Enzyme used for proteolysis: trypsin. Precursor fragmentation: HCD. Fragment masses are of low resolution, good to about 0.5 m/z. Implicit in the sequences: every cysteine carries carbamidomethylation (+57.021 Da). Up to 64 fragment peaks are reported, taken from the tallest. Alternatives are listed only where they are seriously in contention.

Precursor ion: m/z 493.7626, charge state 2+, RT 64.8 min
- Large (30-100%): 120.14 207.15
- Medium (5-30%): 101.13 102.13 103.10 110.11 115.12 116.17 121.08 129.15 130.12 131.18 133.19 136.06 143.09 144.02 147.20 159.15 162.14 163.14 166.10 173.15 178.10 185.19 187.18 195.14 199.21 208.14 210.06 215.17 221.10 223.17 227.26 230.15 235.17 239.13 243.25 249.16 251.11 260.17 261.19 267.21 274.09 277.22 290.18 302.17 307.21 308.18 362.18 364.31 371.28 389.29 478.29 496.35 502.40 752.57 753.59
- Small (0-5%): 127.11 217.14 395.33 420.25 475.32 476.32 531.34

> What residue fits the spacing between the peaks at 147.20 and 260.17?
Peak-to-peak difference 112.97; matches leucine or isoleucine (L/I), residue mass 113.08.

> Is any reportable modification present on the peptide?
No reportable modification.

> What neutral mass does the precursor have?
Neutral mass = 2 × (m/z − 1.00728) = 985.511 Da.

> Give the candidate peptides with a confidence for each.
SFSYLELK
ID confidence: 98%

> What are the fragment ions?
- 120.14: imm(F)
- 207.15: a2
- 260.17: y2
- 147.20: y1
- 129.15: y1-H2O
- 371.28: y3-H2O
- 752.57: y6
- 235.17: b2
- 502.40: y4
- 136.06: imm(Y)
- 389.29: y3
- 217.14: b2-H2O

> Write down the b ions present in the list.
b2.